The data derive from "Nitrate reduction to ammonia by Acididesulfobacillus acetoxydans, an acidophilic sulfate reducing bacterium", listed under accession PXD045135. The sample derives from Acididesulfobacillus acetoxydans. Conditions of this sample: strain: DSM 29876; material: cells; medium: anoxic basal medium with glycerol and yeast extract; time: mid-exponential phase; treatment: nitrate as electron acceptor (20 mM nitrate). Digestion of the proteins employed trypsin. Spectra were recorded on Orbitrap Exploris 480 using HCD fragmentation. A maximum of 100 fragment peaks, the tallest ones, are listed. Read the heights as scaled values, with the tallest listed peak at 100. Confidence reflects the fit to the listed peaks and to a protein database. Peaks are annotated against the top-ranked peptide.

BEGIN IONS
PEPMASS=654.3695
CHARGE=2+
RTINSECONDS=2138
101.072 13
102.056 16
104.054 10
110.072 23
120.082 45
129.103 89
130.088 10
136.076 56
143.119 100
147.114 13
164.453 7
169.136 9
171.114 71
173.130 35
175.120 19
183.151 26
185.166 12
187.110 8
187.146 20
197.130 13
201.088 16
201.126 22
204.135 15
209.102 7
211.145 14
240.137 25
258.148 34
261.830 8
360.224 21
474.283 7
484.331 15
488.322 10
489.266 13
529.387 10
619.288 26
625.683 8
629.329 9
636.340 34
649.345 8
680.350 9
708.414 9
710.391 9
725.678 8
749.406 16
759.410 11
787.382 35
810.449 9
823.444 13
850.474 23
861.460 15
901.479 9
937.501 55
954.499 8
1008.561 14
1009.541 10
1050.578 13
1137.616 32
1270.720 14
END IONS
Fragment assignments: 147.114 [y1 +K], 204.135 [y2 +G], 360.224 [y4 +GV], 489.266 [y5 +E], 636.340 [y6 +F], 749.406 [y7 +I], 850.474 [y8 +T], 937.501 [y9 +S], 1050.578 [y10 +L], 1137.616 [y11 +S], 171.114 [b2 +AV], 258.148 [b3 +S], 129.103 [y1-H2O], 130.088 [y1-NH3], 187.110 [y2-NH3], 240.137 [b3-H2O], 143.119 [a2], 173.130 [internal SL-CO], 201.126 [internal SL], 102.056 [immonium E], 120.082 [immonium F]
Candidate sequences:
1) AVSLSTIFEGVGK 0.99
Calculated monoisotopic mass: 1306.7133 Da | Share of listed intensity explained: 57% | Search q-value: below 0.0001 | Measured neutral mass: 1306.724 Da | Residues whose order the peaks leave open: A1-V2, G10-V11